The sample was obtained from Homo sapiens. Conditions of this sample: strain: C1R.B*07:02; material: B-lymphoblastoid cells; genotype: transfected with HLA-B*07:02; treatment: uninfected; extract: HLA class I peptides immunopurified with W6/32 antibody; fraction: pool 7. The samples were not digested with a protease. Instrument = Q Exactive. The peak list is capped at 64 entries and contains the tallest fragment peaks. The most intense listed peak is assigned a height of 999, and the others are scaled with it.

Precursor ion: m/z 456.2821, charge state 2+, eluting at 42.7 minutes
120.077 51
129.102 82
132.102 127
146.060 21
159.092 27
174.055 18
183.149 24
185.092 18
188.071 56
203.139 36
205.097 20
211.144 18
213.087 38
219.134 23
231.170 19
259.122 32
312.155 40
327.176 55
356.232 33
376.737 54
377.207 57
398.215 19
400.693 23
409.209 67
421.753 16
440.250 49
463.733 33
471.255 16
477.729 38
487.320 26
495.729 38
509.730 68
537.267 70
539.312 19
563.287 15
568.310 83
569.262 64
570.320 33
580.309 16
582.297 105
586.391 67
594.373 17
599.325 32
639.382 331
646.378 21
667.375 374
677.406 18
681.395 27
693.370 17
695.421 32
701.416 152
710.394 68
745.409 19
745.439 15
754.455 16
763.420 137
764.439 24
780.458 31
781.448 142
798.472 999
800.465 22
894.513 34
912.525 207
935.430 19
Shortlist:
#1 IPDVKGAVL (prob. 0.50)
#2 LPDNLKVL (prob. 0.30)
#3 LPGDKGLVL (prob. 0.15)
The evidence is split between these peptides.
Matched peaks (best match): 798.472 (y8), 701.416 (y7), 781.448 (y8-NH3), 132.102 (y1), 568.310 (int PDVKGA), 586.391 (y6), 440.250 (int PDVK), 312.155 (int PDV), 356.232 (int VKGA), 780.458 (b8), 681.395 (b7), 487.320 (y5), 183.149 (a2), 231.170 (y2), 211.144 (b2)